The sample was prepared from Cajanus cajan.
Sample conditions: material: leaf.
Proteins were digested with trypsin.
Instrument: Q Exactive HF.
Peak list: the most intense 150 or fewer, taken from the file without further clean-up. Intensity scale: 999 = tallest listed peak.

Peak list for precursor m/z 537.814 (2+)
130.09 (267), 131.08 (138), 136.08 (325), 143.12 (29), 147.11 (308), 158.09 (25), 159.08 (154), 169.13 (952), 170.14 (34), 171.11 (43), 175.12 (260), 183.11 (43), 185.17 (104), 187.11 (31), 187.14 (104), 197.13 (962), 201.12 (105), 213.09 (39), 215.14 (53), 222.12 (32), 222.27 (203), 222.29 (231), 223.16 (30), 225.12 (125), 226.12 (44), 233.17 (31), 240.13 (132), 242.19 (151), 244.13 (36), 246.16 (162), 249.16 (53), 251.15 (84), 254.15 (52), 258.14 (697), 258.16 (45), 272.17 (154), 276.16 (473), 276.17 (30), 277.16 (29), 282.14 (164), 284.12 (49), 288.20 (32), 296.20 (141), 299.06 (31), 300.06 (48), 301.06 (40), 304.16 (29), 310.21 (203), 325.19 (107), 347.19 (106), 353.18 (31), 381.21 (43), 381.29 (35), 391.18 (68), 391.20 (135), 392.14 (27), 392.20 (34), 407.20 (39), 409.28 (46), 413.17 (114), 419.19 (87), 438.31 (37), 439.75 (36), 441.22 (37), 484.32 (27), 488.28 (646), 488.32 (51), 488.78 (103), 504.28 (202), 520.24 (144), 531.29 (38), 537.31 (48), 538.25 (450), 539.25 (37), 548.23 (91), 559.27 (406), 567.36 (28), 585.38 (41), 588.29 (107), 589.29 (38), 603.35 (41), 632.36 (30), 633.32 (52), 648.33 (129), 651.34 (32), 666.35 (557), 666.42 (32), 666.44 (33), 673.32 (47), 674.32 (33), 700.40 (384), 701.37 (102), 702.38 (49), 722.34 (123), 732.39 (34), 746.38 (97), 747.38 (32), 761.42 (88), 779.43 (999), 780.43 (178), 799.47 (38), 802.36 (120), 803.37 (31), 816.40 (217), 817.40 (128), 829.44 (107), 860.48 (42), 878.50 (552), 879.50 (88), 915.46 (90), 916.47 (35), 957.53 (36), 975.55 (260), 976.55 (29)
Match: VPVIKFDEK (almost certain)
Mods: none
Chemical formula: C51H83N11O14
Theoretical neutral mass: 1073.6121 Da
Cleavages seen: 7 of 8
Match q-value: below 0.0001
Peaks accounted for: y1-NH3 (130.09) | y1 (147.11) | a2 (169.13) | a2 isotope (170.14) | b2 (197.13) | internal IK (242.19) | y2-H2O (258.14) | y2 (276.16) | internal KF (276.17) | y2 isotope (277.16) | b3 (296.20) | internal PVI (310.21) | y6-H2O++ (381.21) | a4 (381.29) | y3 (391.18) | internal KFD (391.20) | internal FDE (392.14) | internal KFD isotope (392.20) | b4 (409.28) | internal PVIK (438.31) | y7++ (439.75) | y8++ (488.28) | internal VIKF (488.32) | y8++ isotope (488.78) | internal IKFD (504.28) | y4-H2O (520.24) | internal PVIKF (585.38) | y5-H2O (648.33) | y5 (666.35) | b6-H2O (666.44) | internal PVIKFD (700.40) | y6-H2O (761.42) | y6 (779.43) | y6 isotope (780.43) | b7 (799.47) | y7-H2O (860.48) | y7 (878.50) | y7 isotope (879.50) | y8 (975.55) | y8 isotope (976.55)